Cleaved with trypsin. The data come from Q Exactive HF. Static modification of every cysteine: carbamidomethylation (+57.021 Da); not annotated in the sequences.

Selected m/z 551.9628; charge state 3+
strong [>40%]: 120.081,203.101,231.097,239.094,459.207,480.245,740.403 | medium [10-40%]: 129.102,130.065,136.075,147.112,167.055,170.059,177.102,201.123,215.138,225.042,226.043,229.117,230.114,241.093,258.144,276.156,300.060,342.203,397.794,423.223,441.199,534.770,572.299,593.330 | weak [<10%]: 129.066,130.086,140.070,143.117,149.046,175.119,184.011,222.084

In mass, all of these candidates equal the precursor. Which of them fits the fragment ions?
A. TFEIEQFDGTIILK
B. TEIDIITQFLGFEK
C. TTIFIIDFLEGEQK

Best fit: B
The counts of b and y ions that match are 1 for A, 9 for B and 2 for C.

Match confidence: 0.99
Ion assignments:
m/z 147.11: y1
m/z 276.16: y2
m/z 423.22: y3
m/z 480.25: y4
m/z 593.33: y5
m/z 740.40: y6
m/z 231.10: b2
m/z 459.21: b4
m/z 572.30: b5
m/z 129.10: y1-H2O
m/z 130.09: y1-NH3
m/z 258.14: y2-H2O
m/z 441.20: b4-H2O
m/z 203.10: a2
m/z 201.12: internal-ID-CO
m/z 215.14: internal-IT
m/z 229.12: internal-ID
m/z 230.11: internal-TQ
m/z 342.20: internal-IDI
m/z 120.08: imm. F